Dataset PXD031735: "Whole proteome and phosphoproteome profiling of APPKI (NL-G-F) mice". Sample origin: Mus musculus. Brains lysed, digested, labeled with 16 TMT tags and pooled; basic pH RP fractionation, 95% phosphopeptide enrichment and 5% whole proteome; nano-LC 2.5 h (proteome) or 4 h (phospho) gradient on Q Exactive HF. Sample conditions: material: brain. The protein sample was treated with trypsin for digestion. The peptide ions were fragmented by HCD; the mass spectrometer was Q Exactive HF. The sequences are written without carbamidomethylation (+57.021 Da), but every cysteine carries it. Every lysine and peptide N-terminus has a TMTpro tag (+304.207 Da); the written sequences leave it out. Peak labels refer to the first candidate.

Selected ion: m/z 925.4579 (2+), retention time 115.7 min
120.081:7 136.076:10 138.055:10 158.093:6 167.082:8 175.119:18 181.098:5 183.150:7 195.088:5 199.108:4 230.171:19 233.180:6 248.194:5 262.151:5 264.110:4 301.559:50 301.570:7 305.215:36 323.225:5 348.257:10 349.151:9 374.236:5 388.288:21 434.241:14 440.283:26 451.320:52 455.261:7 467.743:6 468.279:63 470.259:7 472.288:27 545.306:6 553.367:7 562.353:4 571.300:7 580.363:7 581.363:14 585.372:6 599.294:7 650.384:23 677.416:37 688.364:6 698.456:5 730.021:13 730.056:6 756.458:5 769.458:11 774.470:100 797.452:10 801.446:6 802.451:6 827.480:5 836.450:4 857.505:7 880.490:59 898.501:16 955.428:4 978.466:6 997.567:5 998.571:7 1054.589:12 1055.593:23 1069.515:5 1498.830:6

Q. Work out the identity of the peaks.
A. 451.320 (y1), 580.363 (y2), 677.416 (y3), 774.470 (y4), 468.279 (b1), 581.363 (b2), 562.353 (y2-H2O), 756.458 (y4-H2O), 857.505 (y5-H3PO4), 650.384 (b3-H3PO4), 797.452 (b4-H3PO4), 978.466 (b5-H3PO4), 440.283 (a1), 553.367 (a2), 120.081 (imm(F)), 136.076 (imm(Y)), 305.215 (cleaved tag)

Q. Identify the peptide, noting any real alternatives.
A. YLS[Phospho]FT[Phospho]PPEK (high, 99%)

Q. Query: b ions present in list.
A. b1 and b2.